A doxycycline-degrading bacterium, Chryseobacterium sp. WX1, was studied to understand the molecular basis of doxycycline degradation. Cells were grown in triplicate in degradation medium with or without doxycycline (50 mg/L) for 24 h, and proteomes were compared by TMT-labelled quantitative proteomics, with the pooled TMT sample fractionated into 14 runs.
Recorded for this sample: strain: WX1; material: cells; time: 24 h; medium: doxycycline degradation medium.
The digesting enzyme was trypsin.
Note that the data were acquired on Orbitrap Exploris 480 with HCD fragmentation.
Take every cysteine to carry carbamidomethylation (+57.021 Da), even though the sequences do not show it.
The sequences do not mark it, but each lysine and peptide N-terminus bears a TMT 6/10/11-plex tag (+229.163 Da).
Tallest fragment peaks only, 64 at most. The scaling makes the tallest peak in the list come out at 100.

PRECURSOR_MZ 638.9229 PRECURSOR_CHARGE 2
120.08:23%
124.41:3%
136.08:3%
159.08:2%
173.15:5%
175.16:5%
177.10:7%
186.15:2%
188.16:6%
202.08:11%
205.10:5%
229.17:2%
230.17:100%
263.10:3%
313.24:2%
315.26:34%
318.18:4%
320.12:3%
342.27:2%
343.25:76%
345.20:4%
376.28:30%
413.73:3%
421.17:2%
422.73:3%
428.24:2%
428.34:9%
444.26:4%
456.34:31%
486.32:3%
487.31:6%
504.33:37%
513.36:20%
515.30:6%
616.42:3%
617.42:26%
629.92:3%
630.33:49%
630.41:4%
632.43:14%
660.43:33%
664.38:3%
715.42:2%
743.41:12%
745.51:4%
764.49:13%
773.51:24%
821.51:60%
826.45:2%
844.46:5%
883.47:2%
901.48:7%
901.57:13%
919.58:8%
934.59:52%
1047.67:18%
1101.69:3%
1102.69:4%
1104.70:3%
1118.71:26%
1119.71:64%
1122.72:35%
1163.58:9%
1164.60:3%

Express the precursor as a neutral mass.
1275.831 Da, obtained as 2 × (m/z − 1.00728).

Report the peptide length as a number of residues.
Number of residues: 7.

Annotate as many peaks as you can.
120.08 = immonium F; 177.10 = GF-28 internal; 205.10 = GF internal; 230.17 = cleaved tag; 315.26 = a1; 318.18 = IGF internal; 343.25 = b1; 376.28 = y1; 428.34 = a2; 456.34 = b2; 486.32 = y2-18; 487.31 = y2-17; 504.33 = y2; 513.36 = b3; 617.42 = y3; 629.92 = p-18^2; 630.41 = p-17^2; 632.43 = a4; 660.43 = b4; 745.51 = a5; 764.49 = y4; 773.51 = b5; 821.51 = y5; 901.57 = b6; 934.59 = y6

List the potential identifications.
LIGFIQK
Estimated probability: 99%

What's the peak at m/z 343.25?
Assignment for m/z 343.25: b1, i.e. the first residue (L), charge 1+.

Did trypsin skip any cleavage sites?
There are none.

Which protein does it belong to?
DUF1569 domain-containing protein (EU348_02930, A0A411DII6, Chryseobacterium indologenes), residues 103 to 109 (shared; other genes: 4).

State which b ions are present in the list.
b1, b2, b3, b4, b5 and b6.